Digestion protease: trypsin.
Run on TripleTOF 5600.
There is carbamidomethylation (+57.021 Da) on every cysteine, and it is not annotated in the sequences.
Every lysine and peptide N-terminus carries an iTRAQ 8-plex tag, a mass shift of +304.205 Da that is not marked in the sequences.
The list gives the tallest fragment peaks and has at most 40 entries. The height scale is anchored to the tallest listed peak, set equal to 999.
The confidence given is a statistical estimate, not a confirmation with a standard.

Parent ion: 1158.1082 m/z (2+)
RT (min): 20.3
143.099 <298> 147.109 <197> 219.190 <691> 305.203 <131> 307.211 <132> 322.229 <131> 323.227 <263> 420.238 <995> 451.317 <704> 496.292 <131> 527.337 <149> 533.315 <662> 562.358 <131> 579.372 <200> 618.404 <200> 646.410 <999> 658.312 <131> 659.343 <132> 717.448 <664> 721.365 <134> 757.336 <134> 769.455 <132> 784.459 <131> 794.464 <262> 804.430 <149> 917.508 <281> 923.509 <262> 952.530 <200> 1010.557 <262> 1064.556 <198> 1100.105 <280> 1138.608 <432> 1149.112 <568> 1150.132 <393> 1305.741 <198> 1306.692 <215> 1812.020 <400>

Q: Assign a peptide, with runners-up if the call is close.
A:
1. DLLASMQNQSESQQK (confidence 0.99)

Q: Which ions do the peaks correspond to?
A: b1 420.24, y1 451.32, b2 533.32, y2-NH3 562.36, y2 579.37, a3 618.40, b3 646.41, b4 717.45, y4 794.46, b6-H2O 917.51, y5 923.51, y6 1010.56, y7 1138.61, p-H2O++ 1149.11

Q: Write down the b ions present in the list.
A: b1, b2, b3 and b4.